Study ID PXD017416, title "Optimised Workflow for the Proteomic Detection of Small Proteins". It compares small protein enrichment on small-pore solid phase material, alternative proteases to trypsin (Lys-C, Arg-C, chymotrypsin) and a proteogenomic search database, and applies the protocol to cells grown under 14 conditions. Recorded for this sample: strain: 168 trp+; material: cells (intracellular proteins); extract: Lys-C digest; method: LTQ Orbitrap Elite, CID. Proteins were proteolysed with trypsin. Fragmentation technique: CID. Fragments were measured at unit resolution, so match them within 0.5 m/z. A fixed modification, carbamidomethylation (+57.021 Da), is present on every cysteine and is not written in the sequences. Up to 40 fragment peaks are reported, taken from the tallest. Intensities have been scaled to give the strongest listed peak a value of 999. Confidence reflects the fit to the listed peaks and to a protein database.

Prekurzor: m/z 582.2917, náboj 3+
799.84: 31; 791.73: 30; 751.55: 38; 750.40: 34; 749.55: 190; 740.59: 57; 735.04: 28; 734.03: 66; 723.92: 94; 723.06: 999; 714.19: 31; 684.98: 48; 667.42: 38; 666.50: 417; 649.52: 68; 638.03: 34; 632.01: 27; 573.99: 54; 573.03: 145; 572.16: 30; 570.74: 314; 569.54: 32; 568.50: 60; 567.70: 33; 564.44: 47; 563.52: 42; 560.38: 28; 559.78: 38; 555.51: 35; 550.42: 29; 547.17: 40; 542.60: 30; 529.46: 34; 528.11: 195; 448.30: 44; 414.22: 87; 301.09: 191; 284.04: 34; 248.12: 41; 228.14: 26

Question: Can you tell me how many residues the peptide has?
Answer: 15 residues in total.

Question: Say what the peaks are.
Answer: {"248.12": "y2", "301.09": "b2", "414.22": "b3", "448.30": "y4", "528.11": "b9++ or y14+++", "649.52": "b11++", "666.50": "y12++", "684.98": "b12++", "723.06": "y13++", "749.55": "b13++", "799.84": "b14++"}

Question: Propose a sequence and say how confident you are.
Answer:
* YHLGANRELQDAETK, probability 99%

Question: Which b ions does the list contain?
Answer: b2, b3, b11, b12, b13 and b14.